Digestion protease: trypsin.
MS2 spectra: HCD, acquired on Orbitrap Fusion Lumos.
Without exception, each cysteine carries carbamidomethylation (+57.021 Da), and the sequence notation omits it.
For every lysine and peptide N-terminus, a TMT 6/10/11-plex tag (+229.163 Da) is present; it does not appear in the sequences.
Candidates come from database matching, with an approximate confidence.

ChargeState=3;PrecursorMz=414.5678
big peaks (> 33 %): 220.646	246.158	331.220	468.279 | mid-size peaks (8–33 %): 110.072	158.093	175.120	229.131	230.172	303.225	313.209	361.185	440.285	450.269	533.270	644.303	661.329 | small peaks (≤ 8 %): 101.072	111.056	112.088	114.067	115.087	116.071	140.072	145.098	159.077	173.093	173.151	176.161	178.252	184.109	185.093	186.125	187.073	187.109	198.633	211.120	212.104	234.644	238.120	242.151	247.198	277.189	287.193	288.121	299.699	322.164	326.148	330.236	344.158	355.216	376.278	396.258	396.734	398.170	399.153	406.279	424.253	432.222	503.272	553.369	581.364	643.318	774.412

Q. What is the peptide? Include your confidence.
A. THIQTADAR - secure

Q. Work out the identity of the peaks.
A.
  246.158 y2
  468.279 b2
  331.220 b1
  440.285 a2
  110.072 imm(H)
  175.120 y1
  230.172 whole tag
  533.270 y5
  158.093 y1-NH3
  450.269 b2-H2O
  229.131 y2-NH3
  661.329 y6
  303.225 a1
  644.303 y6-NH3
  361.185 y3
  581.364 b3
  234.644 b2 2+
  432.222 y4
  101.072 imm(Q)
  643.318 y6-H2O
  288.121 internal-TAD
  553.369 a3
  355.216 b4 2+
  187.073 internal-AD
  344.158 y3-NH3
  159.077 internal-AD-CO
  242.151 internal-IQ
  145.098 internal-TA-CO
  173.093 internal-TA
  112.088 imm(R-NH3)
  774.412 y7
  396.734 b5-H2O 2+
  322.164 y6-H2O 2+

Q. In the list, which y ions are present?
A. y1, y2, y3, y4, y5, y6 and y7.

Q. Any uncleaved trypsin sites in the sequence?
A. None present.